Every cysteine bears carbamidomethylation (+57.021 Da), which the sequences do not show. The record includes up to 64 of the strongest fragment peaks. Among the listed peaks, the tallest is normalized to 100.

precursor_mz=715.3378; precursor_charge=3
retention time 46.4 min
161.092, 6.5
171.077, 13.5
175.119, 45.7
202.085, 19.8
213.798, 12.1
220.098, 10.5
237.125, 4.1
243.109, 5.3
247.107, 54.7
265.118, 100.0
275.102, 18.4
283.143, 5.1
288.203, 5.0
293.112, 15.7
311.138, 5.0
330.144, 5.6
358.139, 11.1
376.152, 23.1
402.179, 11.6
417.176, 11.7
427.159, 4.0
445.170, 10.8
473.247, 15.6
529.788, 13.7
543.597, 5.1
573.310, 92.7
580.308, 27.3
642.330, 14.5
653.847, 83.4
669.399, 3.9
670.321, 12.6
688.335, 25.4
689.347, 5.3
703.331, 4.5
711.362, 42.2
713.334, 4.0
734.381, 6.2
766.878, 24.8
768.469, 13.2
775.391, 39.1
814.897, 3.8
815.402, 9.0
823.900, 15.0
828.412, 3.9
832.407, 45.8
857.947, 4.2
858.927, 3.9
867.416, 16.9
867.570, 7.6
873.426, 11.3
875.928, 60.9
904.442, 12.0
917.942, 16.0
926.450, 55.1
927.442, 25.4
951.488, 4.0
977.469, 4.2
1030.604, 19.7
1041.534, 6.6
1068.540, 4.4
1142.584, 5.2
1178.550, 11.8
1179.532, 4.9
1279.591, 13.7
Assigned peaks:
y1 175.119
internal-NQ 243.109
a2 265.118
b2-H2O 275.102
y2 288.203
b2 293.112
b3-H2O 376.152
internal-SNQD 445.170
y8 2+ 473.247
y9 2+ 529.788
y5 573.310
y10 2+ 580.308
y11 2+ 653.847
y6 688.335
y12 2+ 711.362
y13-NH3 2+ 766.878
y13 2+ 775.391
y14-NH3 2+ 823.900
y14 2+ 832.407
y15-NH3 2+ 867.416
y15 2+ 875.928
y16-NH3 2+ 917.942
y16 2+ 926.450
y9-NH3 1041.534
y10-NH3 1142.584
Ranking:
* EYTSNQDFTLTRN(deam)GNNIR 0.98
Modifications: deamidation on N13 | Elemental formula: C89H138N28O34 | Theoretical neutral mass: 2142.9930 Da | Mass error: -0.7 ppm | Share of listed intensity explained: 68% | Bonds covered: 13 of 17 | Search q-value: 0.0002 | From protein: Uncharacterized protein (DPMN_031324, A0A9D4RH80) | Taxon: Dreissena polymorpha | Residues whose order the peaks leave open: E1-Y2, T11-R12, G14-N16

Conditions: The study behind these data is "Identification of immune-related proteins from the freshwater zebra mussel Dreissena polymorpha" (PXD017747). Material from Dreissena polymorpha was analysed. Protease: trypsin. What were the spectra measured on? Q Exactive HF.